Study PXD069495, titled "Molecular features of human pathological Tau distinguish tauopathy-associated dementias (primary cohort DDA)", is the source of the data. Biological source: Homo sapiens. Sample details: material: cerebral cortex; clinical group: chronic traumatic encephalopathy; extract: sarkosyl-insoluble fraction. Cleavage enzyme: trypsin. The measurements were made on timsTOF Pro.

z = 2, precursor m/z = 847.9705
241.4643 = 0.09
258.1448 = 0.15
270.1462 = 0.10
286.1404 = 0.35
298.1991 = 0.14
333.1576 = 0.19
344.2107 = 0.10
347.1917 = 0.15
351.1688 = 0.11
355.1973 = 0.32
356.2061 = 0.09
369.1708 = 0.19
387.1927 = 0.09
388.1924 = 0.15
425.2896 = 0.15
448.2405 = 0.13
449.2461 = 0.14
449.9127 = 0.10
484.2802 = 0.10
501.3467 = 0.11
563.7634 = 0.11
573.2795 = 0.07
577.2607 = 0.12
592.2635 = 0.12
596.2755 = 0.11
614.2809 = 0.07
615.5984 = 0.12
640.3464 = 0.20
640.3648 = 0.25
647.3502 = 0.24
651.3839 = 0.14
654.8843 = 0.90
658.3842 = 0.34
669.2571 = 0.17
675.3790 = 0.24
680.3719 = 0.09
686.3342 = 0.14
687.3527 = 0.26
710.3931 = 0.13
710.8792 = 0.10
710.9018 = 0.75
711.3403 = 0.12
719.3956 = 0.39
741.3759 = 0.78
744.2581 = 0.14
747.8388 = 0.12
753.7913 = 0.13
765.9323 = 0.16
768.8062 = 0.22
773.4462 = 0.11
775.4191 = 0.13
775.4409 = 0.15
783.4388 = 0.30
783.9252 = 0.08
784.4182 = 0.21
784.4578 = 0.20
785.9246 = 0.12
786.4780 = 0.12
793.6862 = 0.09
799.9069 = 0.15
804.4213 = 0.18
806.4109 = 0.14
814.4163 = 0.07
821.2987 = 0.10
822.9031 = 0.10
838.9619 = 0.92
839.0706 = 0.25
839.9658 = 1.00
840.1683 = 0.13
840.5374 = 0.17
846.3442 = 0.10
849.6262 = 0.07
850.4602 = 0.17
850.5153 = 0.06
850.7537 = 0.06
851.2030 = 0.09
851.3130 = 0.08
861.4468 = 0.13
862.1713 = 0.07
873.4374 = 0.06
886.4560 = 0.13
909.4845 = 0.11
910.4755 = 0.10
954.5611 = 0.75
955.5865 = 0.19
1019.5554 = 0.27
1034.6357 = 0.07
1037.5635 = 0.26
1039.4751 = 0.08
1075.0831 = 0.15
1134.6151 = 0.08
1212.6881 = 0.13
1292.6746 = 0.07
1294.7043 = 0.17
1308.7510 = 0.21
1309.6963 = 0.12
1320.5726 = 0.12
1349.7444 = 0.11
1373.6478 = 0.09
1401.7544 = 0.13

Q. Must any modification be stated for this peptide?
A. None.

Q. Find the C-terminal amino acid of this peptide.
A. K, that is, lysine.

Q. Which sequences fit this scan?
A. EKEPEKPAKPLTAEK, almost certain, 99%

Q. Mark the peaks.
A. 258.1448: b2 | 347.1917: y3 | 355.1973: int(KEP) | 369.1708: b3-H2O | 387.1927: b3 | 425.2896: int(KPAK) | 448.2405: y4 | 640.3648: y6-H2O | 651.3839: int(PEKPAK) | 654.8843: y12^2 | 658.3842: y6 | 710.3931: b13^2 | 710.8792: y13-NH3^2 | 719.3956: y13^2 | 741.3759: b6 | 783.4388: y14^2 | 786.4780: y7 | 838.9619: precursor-H2O^2 | 909.4845: b8 | 954.5611: y9 | 1019.5554: b9-H2O | 1037.5635: b9 | 1134.6151: b10 | 1308.7510: y12 | 1401.7544: b13-H2O